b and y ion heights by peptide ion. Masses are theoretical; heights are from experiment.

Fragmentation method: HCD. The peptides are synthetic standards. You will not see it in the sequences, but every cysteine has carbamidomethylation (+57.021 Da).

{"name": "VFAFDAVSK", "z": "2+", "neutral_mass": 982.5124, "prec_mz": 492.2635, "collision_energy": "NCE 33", "peaks": [[147.113, 31, "y1"], [234.145, 38, "y2"], [247.144, 36, "b2"], [318.181, 5, "b3"], [333.213, 12, "y3"], [404.250, 19, "y4"], [519.277, 15, "y5"], [666.346, 40, "y6"], [737.383, 100, "y7"], [884.451, 34, "y8"]]}

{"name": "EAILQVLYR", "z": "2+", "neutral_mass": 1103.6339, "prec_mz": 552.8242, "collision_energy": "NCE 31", "peaks": [[175.119, 30, "y1"], [201.087, 73, "b2"], [314.171, 31, "b3"], [338.182, 30, "y2"], [339.700, 4, "y5++"], [396.242, 5, "y6++"], [427.255, 5, "b4"], [451.266, 47, "y3"], [550.335, 72, "y4"], [555.314, 2, "b5"], [678.393, 100, "y5"], [791.477, 99, "y6"], [904.561, 25, "y7"], [975.599, 2, "y8"]]}

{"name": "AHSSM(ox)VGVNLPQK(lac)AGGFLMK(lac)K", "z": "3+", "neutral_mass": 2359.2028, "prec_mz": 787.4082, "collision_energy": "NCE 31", "peaks": [[105.055, 2, "b2++"], [147.113, 14, "y1"], [209.103, 7, "b2"], [296.135, 3, "b3"], [315.139, 1, "b6++"], [343.650, 2, "b7++"], [347.229, 11, "y2"], [450.206, 3, "b9++"], [506.748, 3, "b10++"], [591.353, 6, "y4"], [619.303, 2, "b12++"], [629.271, 3, "b6"], [674.868, 12, "y11++"], [686.293, 5, "b7"], [731.410, 2, "y12++"], [783.391, 2, "b15++"], [788.432, 100, "y13++"], [795.443, 1, "y6"], [852.465, 7, "y7"], [899.404, 20, "b9"], [923.502, 8, "y8"], [1007.498, 1, "b19++"], [1012.488, 9, "b10"], [1107.556, 3, "b20++"], [1123.618, 4, "y9"], [1251.677, 1, "y10"], [1348.729, 4, "y11"]]}

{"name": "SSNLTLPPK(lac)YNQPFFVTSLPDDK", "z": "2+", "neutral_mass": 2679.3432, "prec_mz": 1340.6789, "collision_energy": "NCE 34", "peaks": [[147.113, 17, "y1"], [262.140, 37, "y2"], [289.114, 19, "b3"], [402.198, 16, "b4"], [474.219, 100, "y4"], [503.246, 21, "b5"], [587.304, 17, "y5"], [674.336, 17, "y6"], [775.383, 11, "y7"], [874.452, 10, "y8"], [1033.017, 10, "y17++"], [1265.641, 17, "y11"], [1267.626, 11, "b22++"]]}

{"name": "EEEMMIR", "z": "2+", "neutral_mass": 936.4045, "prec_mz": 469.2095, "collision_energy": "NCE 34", "peaks": [[175.119, 69, "y1"], [259.092, 9, "b2"], [275.646, 2, "y4++"], [288.203, 59, "y2"], [388.135, 1, "b3"], [419.243, 100, "y3"], [550.284, 80, "y4"], [679.327, 83, "y5"], [808.369, 11, "y6"]]}

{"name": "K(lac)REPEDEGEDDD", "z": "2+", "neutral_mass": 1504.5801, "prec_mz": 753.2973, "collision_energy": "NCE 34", "peaks": [[134.045, 12, "y1"], [249.072, 19, "y2"], [357.224, 18, "b2"], [364.099, 19, "y3"], [486.267, 13, "b3"], [827.389, 100, "b6"], [956.432, 82, "b7"], [1013.453, 49, "b8"], [1142.496, 50, "b9"], [1257.523, 31, "b10"]]}

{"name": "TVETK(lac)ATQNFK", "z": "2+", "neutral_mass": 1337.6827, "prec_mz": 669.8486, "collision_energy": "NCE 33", "peaks": [[147.113, 50, "y1"], [201.123, 86, "b2"], [294.181, 13, "y2"], [330.166, 17, "b3"], [402.211, 9, "b7++"], [408.224, 30, "y3"], [431.214, 9, "b4"], [454.745, 9, "y7++"], [505.269, 9, "y8++"], [536.283, 15, "y4"], [569.791, 32, "y9++"], [637.330, 60, "y5"], [708.367, 100, "y6"], [908.484, 42, "y7"], [1009.531, 58, "y8"], [1138.574, 93, "y9"]]}

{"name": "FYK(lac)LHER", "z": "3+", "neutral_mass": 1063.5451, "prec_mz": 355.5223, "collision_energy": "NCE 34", "peaks": [[175.119, 50, "y1"], [221.114, 18, "y3++"], [277.656, 5, "y4++"], [304.162, 30, "y2"], [311.139, 1, "b2"], [377.714, 15, "y5++"], [441.220, 70, "y3"], [459.246, 3, "y6++"], [511.255, 1, "b3"], [554.305, 100, "y4"], [754.421, 40, "y5"], [761.398, 1, "b5"]]}

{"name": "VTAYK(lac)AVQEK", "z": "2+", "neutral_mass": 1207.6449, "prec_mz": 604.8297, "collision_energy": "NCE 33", "peaks": [[147.113, 100, "y1"], [201.123, 34, "b2"], [272.160, 11, "b3"], [276.155, 7, "y2"], [387.721, 8, "y6++"], [404.214, 20, "y3"], [435.224, 24, "b4"], [469.253, 14, "y7++"], [503.282, 24, "y4"], [574.320, 57, "y5"], [774.436, 47, "y6"], [937.499, 37, "y7"], [1008.536, 52, "y8"], [1062.547, 11, "b9"], [1109.584, 21, "y9"]]}

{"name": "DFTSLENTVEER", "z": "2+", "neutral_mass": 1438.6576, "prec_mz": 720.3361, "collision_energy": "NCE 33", "peaks": [[175.119, 23, "y1"], [263.103, 48, "b2"], [304.162, 25, "y2"], [364.150, 13, "b3"], [433.204, 19, "y3"], [451.182, 1, "b4"], [532.273, 16, "y4"], [564.266, 2, "b5"], [633.320, 17, "y5"], [747.363, 60, "y6"], [876.406, 100, "y7"], [989.490, 56, "y8"], [1076.522, 81, "y9"], [1177.570, 42, "y10"]]}